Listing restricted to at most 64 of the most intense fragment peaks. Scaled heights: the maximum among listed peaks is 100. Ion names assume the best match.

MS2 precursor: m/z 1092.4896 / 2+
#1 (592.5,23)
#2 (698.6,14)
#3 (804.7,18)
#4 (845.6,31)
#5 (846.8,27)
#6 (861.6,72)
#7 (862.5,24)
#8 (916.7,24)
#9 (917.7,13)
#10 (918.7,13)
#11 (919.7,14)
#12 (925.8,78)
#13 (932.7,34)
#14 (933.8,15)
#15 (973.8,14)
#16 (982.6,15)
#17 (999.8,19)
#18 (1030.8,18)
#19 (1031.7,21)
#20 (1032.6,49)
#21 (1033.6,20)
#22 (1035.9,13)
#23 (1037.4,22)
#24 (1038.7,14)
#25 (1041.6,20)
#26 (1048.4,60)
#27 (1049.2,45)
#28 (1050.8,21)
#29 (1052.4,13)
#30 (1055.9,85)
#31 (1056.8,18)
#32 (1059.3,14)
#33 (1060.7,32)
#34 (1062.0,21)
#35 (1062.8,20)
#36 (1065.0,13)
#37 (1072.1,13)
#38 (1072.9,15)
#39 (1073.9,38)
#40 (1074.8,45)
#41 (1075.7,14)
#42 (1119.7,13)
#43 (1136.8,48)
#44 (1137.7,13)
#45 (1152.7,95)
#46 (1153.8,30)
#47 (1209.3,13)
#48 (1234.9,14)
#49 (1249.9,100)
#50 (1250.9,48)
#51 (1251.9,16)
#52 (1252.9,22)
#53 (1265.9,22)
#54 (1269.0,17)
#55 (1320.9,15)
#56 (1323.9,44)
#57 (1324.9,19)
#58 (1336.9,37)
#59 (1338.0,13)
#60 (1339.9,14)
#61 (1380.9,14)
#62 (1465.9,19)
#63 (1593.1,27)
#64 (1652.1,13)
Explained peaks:
592.5,y5
804.7,y7 +PD
861.6,y8 +G
932.7,y9 +A
1152.7,y11 +GY
1265.9,y12 +I
1336.9,y13 +A
1465.9,y14 +E
1652.1,y15 +W
925.8,y17++ +PT
919.7,b8
1032.6,b9 +I
1252.9,b11 +GY
1323.9,b12 +A
1380.9,b13 +G
1593.1,b15 +PD
1234.9,b11-H2O
862.5,y8 M+1
933.8,y9 M+1
1033.6,b9 M+1
1153.8,y11 M+1
1324.9,b12 M+1
1338.0,y13 M+1
Proposed peptide: GYNPTWEAIGYAGPDPNSM(+15.99)K 0.99
PTMs: oxidation on M19
Calculated mass: 2182.9630 Da
Intensity explained: 41%
Neutral mass: 2182.965 Da
Residues whose order the peaks leave open: G1-N3, P4-T5, G10-Y11, P14-D15, P16-K20

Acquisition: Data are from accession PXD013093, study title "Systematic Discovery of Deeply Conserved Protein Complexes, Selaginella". The sample was taken from Selaginella moellendorffii. Experimental condition: run type: fraction series; material: green tissue; extract: native protein extract, size exclusion chromatography; fraction: SEC fraction 23. The sample was digested using trypsin. The mass spectrometer used for acquisition was Orbitrap Fusion Lumos. MS2 resolution: low (0.5 m/z tolerance).